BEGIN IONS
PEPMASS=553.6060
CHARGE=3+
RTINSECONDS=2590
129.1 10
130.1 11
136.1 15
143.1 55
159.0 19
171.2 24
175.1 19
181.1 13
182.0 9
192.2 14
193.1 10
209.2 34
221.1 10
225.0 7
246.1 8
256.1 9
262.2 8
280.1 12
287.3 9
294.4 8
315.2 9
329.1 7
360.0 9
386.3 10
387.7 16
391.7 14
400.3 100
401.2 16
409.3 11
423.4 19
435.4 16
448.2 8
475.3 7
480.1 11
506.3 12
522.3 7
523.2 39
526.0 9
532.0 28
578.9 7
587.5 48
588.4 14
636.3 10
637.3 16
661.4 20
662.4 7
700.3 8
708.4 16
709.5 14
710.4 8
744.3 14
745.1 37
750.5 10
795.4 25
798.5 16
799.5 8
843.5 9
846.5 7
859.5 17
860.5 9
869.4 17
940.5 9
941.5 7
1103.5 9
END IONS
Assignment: AVAGWAYAAHSVDNAR
Estimated confidence: 99%
Modifications: none
Chemical formula: C73H107N23O22
Calculated monoisotopic mass: 1657.7961 Da
Precursor mass error: +0.0 ppm
Bond coverage: 10 of 15
Stretches of unproven order: A1-V2, A3-W5, S11-V12, D13-N14
Explained peaks: 175.1 [y1]; 246.1 [y2]; 475.3 [y4]; 661.4 [y6]; 798.5 [y7]; 869.4 [y8]; 435.4 [y8++]; 940.5 [y9]; 1103.5 [y10]; 587.5 [y11++]; 745.1 [y14++]; 171.2 [b2]; 578.9 [y11-H2O++]; 700.3 [y13-H2O++]; 843.5 [b9-H2O]; 143.1 [a2]; 136.1 [imm. Y]; 159.0 [imm. W]; 662.4 [y6 isotope]; 799.5 [y7 isotope]

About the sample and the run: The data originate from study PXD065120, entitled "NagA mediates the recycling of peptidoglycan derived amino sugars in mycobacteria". Sample origin: Mycolicibacterium smegmatis. Sample conditions: material: whole cells; medium: Middlebrook 7H9; time: mid-exponential phase (OD600 0.8); genotype: nagA deletion mutant. Proteins were subjected to digestion with trypsin. Which instrument? Orbitrap Fusion. Expect fragment mass errors of up to 0.5 m/z.